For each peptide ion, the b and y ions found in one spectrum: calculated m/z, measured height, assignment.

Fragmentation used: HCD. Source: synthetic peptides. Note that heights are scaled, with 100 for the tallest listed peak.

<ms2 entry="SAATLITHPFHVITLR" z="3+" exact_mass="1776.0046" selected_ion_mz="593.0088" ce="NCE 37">
<peaks>
<pt Mz="159.076" RelativeIntensity="55" ann="b2"/>
<pt Mz="175.119" RelativeIntensity="21" ann="y1"/>
<pt Mz="230.114" RelativeIntensity="12" ann="b3"/>
<pt Mz="288.203" RelativeIntensity="3" ann="y2"/>
<pt Mz="331.161" RelativeIntensity="5" ann="b4"/>
<pt Mz="369.735" RelativeIntensity="11" ann="y6++"/>
<pt Mz="389.251" RelativeIntensity="8" ann="y3"/>
<pt Mz="443.269" RelativeIntensity="5" ann="y7++"/>
<pt Mz="491.795" RelativeIntensity="13" ann="y8++"/>
<pt Mz="502.335" RelativeIntensity="14" ann="y4"/>
<pt Mz="560.325" RelativeIntensity="11" ann="y9++"/>
<pt Mz="601.403" RelativeIntensity="14" ann="y5"/>
<pt Mz="610.849" RelativeIntensity="6" ann="y10++"/>
<pt Mz="667.391" RelativeIntensity="7" ann="y11++"/>
<pt Mz="723.933" RelativeIntensity="5" ann="y12++"/>
<pt Mz="738.462" RelativeIntensity="15" ann="y6"/>
<pt Mz="774.456" RelativeIntensity="4" ann="y13++"/>
<pt Mz="809.975" RelativeIntensity="3" ann="y14++"/>
<pt Mz="885.531" RelativeIntensity="11" ann="y7"/>
<pt Mz="982.583" RelativeIntensity="100" ann="y8"/>
<pt Mz="1119.642" RelativeIntensity="10" ann="y9"/>
<pt Mz="1220.690" RelativeIntensity="11" ann="y10"/>
<pt Mz="1333.774" RelativeIntensity="2" ann="y11"/>
</peaks>
</ms2>

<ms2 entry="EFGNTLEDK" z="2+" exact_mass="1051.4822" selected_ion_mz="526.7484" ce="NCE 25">
<peaks>
<pt Mz="147.113" RelativeIntensity="13" ann="y1"/>
<pt Mz="262.140" RelativeIntensity="47" ann="y2"/>
<pt Mz="277.118" RelativeIntensity="13" ann="b2"/>
<pt Mz="360.182" RelativeIntensity="2" ann="y6++"/>
<pt Mz="388.693" RelativeIntensity="5" ann="y7++"/>
<pt Mz="391.182" RelativeIntensity="51" ann="y3"/>
<pt Mz="462.227" RelativeIntensity="11" ann="y8++"/>
<pt Mz="504.266" RelativeIntensity="52" ann="y4"/>
<pt Mz="605.314" RelativeIntensity="66" ann="y5"/>
<pt Mz="719.357" RelativeIntensity="15" ann="y6"/>
<pt Mz="776.378" RelativeIntensity="100" ann="y7"/>
<pt Mz="923.447" RelativeIntensity="5" ann="y8"/>
</peaks>
</ms2>

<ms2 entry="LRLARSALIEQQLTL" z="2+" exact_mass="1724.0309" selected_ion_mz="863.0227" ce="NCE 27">
<peaks>
<pt Mz="233.150" RelativeIntensity="6" ann="y2"/>
<pt Mz="270.192" RelativeIntensity="5" ann="b2"/>
<pt Mz="346.234" RelativeIntensity="2" ann="y3"/>
<pt Mz="383.277" RelativeIntensity="2" ann="b3"/>
<pt Mz="441.288" RelativeIntensity="2" ann="b8++"/>
<pt Mz="454.314" RelativeIntensity="2" ann="b4"/>
<pt Mz="474.292" RelativeIntensity="2" ann="y4"/>
<pt Mz="497.830" RelativeIntensity="4" ann="b9++"/>
<pt Mz="562.351" RelativeIntensity="33" ann="b10++"/>
<pt Mz="602.351" RelativeIntensity="6" ann="y5"/>
<pt Mz="610.415" RelativeIntensity="4" ann="b5"/>
<pt Mz="626.380" RelativeIntensity="12" ann="b11++"/>
<pt Mz="690.410" RelativeIntensity="29" ann="b12++"/>
<pt Mz="731.393" RelativeIntensity="3" ann="y6"/>
<pt Mz="746.952" RelativeIntensity="32" ann="b13++"/>
<pt Mz="768.484" RelativeIntensity="2" ann="b7"/>
<pt Mz="797.475" RelativeIntensity="34" ann="b14++"/>
<pt Mz="806.481" RelativeIntensity="100" ann="y14++"/>
<pt Mz="844.477" RelativeIntensity="3" ann="y7"/>
<pt Mz="1123.695" RelativeIntensity="6" ann="b10"/>
<pt Mz="1251.753" RelativeIntensity="2" ann="b11"/>
<pt Mz="1455.853" RelativeIntensity="7" ann="y13"/>
</peaks>
</ms2>

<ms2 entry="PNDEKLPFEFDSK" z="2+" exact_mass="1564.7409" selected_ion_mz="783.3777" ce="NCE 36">
<peaks>
<pt Mz="147.113" RelativeIntensity="13" ann="y1"/>
<pt Mz="212.103" RelativeIntensity="27" ann="b2"/>
<pt Mz="234.145" RelativeIntensity="48" ann="y2"/>
<pt Mz="327.130" RelativeIntensity="43" ann="b3"/>
<pt Mz="349.172" RelativeIntensity="18" ann="y3"/>
<pt Mz="456.173" RelativeIntensity="25" ann="b4"/>
<pt Mz="496.240" RelativeIntensity="26" ann="y4"/>
<pt Mz="584.267" RelativeIntensity="19" ann="b5"/>
<pt Mz="625.283" RelativeIntensity="15" ann="y5"/>
<pt Mz="697.352" RelativeIntensity="20" ann="b6"/>
<pt Mz="772.351" RelativeIntensity="9" ann="y6"/>
<pt Mz="869.404" RelativeIntensity="100" ann="y7"/>
<pt Mz="941.473" RelativeIntensity="2" ann="b8"/>
<pt Mz="982.488" RelativeIntensity="24" ann="y8"/>
<pt Mz="1070.515" RelativeIntensity="3" ann="b9"/>
<pt Mz="1110.583" RelativeIntensity="9" ann="y9"/>
<pt Mz="1239.626" RelativeIntensity="5" ann="y10"/>
<pt Mz="1354.652" RelativeIntensity="3" ann="y11"/>
</peaks>
</ms2>

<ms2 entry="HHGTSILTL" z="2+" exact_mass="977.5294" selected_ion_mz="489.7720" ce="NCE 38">
<peaks>
<pt Mz="132.102" RelativeIntensity="49" ann="y1"/>
<pt Mz="233.150" RelativeIntensity="82" ann="y2"/>
<pt Mz="275.125" RelativeIntensity="100" ann="b2"/>
<pt Mz="332.147" RelativeIntensity="7" ann="b3"/>
<pt Mz="424.225" RelativeIntensity="2" ann="b8++"/>
<pt Mz="433.194" RelativeIntensity="11" ann="b4"/>
<pt Mz="520.226" RelativeIntensity="38" ann="b5"/>
<pt Mz="633.310" RelativeIntensity="64" ann="b6"/>
<pt Mz="746.394" RelativeIntensity="19" ann="b7"/>
</peaks>
</ms2>

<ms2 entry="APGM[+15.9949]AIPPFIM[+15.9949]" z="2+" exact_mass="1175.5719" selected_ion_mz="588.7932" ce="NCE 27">
<peaks>
<pt Mz="166.053" RelativeIntensity="100" ann="y1"/>
<pt Mz="279.137" RelativeIntensity="47" ann="y2"/>
<pt Mz="373.154" RelativeIntensity="14" ann="b4"/>
<pt Mz="444.191" RelativeIntensity="7" ann="b5"/>
<pt Mz="523.258" RelativeIntensity="8" ann="y4"/>
<pt Mz="557.275" RelativeIntensity="61" ann="b6"/>
<pt Mz="620.311" RelativeIntensity="63" ann="y5"/>
<pt Mz="654.328" RelativeIntensity="5" ann="b7"/>
<pt Mz="898.449" RelativeIntensity="58" ann="b9"/>
<pt Mz="1011.533" RelativeIntensity="40" ann="b10"/>
</peaks>
</ms2>

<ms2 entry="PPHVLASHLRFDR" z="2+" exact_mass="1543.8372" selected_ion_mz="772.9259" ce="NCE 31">
<peaks>
<pt Mz="175.119" RelativeIntensity="100" ann="y1"/>
<pt Mz="195.113" RelativeIntensity="5" ann="b2"/>
<pt Mz="290.146" RelativeIntensity="3" ann="y2"/>
<pt Mz="332.172" RelativeIntensity="8" ann="b3"/>
<pt Mz="431.240" RelativeIntensity="15" ann="b4"/>
<pt Mz="437.214" RelativeIntensity="6" ann="y3"/>
<pt Mz="544.324" RelativeIntensity="11" ann="b5"/>
<pt Mz="593.315" RelativeIntensity="2" ann="y4"/>
<pt Mz="607.344" RelativeIntensity="6" ann="y10++"/>
<pt Mz="615.361" RelativeIntensity="8" ann="b6"/>
<pt Mz="628.357" RelativeIntensity="2" ann="b11++"/>
<pt Mz="675.873" RelativeIntensity="49" ann="y11++"/>
<pt Mz="685.870" RelativeIntensity="32" ann="b12++"/>
<pt Mz="702.393" RelativeIntensity="4" ann="b7"/>
<pt Mz="706.399" RelativeIntensity="3" ann="y5"/>
<pt Mz="724.399" RelativeIntensity="57" ann="y12++"/>
<pt Mz="839.452" RelativeIntensity="3" ann="b8"/>
<pt Mz="843.458" RelativeIntensity="3" ann="y6"/>
<pt Mz="930.490" RelativeIntensity="3" ann="y7"/>
<pt Mz="952.536" RelativeIntensity="2" ann="b9"/>
<pt Mz="1001.528" RelativeIntensity="3" ann="y8"/>
<pt Mz="1108.637" RelativeIntensity="3" ann="b10"/>
<pt Mz="1114.612" RelativeIntensity="5" ann="y9"/>
<pt Mz="1213.680" RelativeIntensity="2" ann="y10"/>
<pt Mz="1350.739" RelativeIntensity="2" ann="y11"/>
<pt Mz="1370.733" RelativeIntensity="56" ann="b12"/>
</peaks>
</ms2>